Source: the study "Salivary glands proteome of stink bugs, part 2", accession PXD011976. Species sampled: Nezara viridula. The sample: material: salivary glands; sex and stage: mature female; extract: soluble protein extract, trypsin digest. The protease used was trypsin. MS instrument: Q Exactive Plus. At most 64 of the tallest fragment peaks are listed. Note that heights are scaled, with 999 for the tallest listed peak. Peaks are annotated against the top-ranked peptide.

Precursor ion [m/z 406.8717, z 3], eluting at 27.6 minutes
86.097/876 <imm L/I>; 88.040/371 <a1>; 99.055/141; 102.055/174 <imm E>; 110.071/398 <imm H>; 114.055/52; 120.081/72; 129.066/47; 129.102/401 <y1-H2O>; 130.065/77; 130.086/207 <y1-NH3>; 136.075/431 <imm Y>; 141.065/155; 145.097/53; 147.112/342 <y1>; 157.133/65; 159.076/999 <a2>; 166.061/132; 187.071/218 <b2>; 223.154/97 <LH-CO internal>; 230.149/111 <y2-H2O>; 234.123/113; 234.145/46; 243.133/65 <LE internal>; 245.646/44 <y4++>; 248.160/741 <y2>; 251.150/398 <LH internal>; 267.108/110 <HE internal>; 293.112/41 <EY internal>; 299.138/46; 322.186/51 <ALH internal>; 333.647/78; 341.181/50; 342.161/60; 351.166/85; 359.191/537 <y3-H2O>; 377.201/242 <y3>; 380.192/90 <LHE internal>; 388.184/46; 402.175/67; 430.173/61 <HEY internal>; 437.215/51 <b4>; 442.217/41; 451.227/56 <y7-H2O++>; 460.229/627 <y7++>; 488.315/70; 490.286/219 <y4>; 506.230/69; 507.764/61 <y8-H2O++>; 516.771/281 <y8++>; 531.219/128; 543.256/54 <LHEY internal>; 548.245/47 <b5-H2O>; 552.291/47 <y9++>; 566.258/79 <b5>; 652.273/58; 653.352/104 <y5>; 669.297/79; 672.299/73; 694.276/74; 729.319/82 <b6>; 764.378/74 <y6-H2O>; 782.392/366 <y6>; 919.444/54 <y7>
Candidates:
1. DALHEYLETK, probability 99%
Modified residues: none
Monoisotopic mass: 1217.5928 Da
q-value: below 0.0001
Species: Nezara viridula
Observed mass: 1217.593 Da
Residues the ladder does not order: none